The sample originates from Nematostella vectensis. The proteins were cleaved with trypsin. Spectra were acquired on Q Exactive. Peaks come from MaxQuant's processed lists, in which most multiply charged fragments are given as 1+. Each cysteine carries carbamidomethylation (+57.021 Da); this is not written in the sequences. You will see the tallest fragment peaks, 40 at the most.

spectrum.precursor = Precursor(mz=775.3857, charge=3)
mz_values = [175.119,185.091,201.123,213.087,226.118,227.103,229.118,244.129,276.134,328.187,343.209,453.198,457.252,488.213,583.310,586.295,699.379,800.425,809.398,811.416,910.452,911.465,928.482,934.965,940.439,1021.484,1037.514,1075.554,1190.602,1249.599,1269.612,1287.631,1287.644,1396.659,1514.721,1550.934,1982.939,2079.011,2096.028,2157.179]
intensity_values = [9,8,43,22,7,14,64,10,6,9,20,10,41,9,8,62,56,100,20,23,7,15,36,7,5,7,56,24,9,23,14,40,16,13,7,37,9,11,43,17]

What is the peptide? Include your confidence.
1. VEIDKPEPEPDFQTLENPAR (0.99)

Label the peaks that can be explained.
175.119 = y1; 185.091 = int(PD-CO); 201.123 = a2; 213.087 = int(PD); 227.103 = int(PE); 229.118 = b2; 244.129 = int(DK); 276.134 = int(FQ); 343.209 = y3; 453.198 = int(PEPE); 457.252 = y4; 488.213 = int(PDFQ); 586.295 = y5; 699.379 = y6; 800.425 = y7; 811.416 = b7; 911.465 = y8-NH3; 928.482 = y8; 1037.514 = b9; 1075.554 = y9; 1249.599 = b11; 1269.612 = y11-H2O; 1287.631 = y11; 1396.659 = b12; 1982.939 = y17; 2096.028 = y18

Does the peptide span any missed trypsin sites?
No missed cleavages.

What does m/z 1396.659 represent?
m/z 1396.659 is assigned as b12, that is, the first 12 residues (VEIDKPEPEPDF), charge 1+.

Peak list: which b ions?
b2, b7, b9, b11 and b12.

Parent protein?
26S proteasome non-ATPase regulatory subunit 1 (NEMVEDRAFT_v1g193603, A7SUA4), residues 908 to 927.